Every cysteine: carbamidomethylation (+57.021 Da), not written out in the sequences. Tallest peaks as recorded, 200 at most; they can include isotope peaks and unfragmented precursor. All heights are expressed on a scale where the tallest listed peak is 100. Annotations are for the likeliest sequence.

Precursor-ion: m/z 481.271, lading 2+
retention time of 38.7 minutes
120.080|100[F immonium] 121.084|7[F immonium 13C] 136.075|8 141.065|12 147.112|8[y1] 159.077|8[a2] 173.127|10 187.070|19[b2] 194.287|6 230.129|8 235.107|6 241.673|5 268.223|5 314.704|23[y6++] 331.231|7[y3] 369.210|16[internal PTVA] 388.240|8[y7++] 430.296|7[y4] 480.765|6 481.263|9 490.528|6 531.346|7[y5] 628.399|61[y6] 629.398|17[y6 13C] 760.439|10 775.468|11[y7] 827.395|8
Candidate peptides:
  ADFPTVAIK 99%
Modifications: none; Organism: Caenorhabditis elegans; Observed mass: 960.527 Da; Stretches of unproven order: A1-D2, A7-I8

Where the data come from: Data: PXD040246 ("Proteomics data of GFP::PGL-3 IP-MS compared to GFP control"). Organism: Caenorhabditis elegans. The sample: material: embryos; treatment: heat stress (26 °C); extract: GFP-Trap immunoprecipitation. Protease used: trypsin. Note that the data were acquired on Orbitrap Exploris 480 with HCD fragmentation.